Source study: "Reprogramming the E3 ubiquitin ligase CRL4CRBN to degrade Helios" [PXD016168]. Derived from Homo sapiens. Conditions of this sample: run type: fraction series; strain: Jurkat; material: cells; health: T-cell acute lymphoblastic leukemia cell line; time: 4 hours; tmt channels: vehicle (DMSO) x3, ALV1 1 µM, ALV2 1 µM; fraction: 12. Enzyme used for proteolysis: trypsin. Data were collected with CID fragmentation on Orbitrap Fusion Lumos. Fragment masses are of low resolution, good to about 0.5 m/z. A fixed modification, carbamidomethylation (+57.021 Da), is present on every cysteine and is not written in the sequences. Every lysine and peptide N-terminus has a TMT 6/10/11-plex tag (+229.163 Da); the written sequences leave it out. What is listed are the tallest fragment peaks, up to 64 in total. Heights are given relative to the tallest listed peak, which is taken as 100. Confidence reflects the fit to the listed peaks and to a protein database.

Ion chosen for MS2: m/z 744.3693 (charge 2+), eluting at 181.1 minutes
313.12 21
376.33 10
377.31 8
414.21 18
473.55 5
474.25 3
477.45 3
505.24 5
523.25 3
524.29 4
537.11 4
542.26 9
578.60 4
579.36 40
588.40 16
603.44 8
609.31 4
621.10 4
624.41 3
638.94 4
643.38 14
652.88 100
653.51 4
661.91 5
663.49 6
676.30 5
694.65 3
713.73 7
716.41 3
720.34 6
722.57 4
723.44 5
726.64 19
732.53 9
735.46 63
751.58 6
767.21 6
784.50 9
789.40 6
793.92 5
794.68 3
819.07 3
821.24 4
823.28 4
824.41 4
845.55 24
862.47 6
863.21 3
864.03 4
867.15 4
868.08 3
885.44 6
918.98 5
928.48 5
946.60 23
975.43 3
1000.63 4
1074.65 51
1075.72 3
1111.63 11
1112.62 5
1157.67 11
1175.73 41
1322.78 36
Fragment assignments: y2 at 313.12 | b1 at 377.31 | y3 at 414.21 | b2 at 474.25 | y4-H2O at 524.29 | y4 at 542.26 | b3 at 603.44 | y5 at 643.38 | b4 at 732.53 | precursor-H2O++ at 735.46 | b5 at 845.55 | y7 at 885.44 | b6 at 946.60 | b7 at 1074.65 | b7 M+1 at 1075.72 | y9 at 1111.63 | y9 M+1 at 1112.62 | b8-H2O at 1157.67 | b8 at 1175.73 | b9 at 1322.78
Candidate sequences:
#1 FPEELTQTFM[Oxidation]	99%
Mods: oxidation on M10 | Error: +1.6 ppm | Matched intensity: 50% | Bonds covered: 9 of 9 | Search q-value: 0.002 | Protein match: Elongation factor 1-gamma (EEF1G, P26641) | Organism: Homo sapiens | Observed mass: 1486.724 Da | Order not fixed by the main ion series: none